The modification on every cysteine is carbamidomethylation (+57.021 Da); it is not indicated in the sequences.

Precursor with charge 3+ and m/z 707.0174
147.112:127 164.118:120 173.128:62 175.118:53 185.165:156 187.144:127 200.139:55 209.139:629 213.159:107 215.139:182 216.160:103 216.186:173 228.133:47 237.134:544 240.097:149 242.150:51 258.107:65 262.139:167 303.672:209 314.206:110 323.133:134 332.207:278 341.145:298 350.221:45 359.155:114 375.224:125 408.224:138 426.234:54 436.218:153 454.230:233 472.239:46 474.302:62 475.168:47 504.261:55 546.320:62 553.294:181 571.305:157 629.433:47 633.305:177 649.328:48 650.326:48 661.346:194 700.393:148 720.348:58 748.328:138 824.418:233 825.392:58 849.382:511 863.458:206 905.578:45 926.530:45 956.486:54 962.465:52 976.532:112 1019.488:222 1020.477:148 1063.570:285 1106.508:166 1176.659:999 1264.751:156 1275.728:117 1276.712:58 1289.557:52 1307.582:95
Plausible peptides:
- EQTIVIQSNSGLTDEEIDK (confidence 0.99)
Monoisotopic mass: 2118.0328 Da
Explained intensity: 33%
Order taken from the database: E1-Q2, I6-Q7, S8-N9
Ion assignments: y1 = 147.112, y2 = 262.139, y3 = 375.224, y4 = 504.261, y5 = 633.305, y6 = 748.328, y7 = 849.382, y8 = 962.465, y9 = 1019.488, y10 = 1106.508, y12 = 1307.582, b2 = 258.107, b3 = 359.155, b4 = 472.239, b5 = 571.305, b2-H2O = 240.097, b3-H2O = 341.145, b4-H2O = 454.230, b5-H2O = 553.294, int(TIV) = 314.206, int(TDEE) = 475.168
Likely co-fragmented peptide: HVLSIYPEVSIR (2+), giving y1 = 175.118, b2 = 237.134, y4 = 474.302, y6 = 700.393, y7 = 863.458, y9 = 1063.570, y10 = 1176.659, y11 = 1275.728

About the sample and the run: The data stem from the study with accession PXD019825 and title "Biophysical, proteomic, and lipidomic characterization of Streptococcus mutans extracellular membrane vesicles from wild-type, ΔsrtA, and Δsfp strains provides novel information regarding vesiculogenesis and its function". The sample comes from Streptococcus mutans serotype C. Conditions of this sample: material: cytoplasmic membrane; medium: Terleckyj defined medium; genotype: wild type. Digestion was done with trypsin. The instrument used was Q Exactive HF.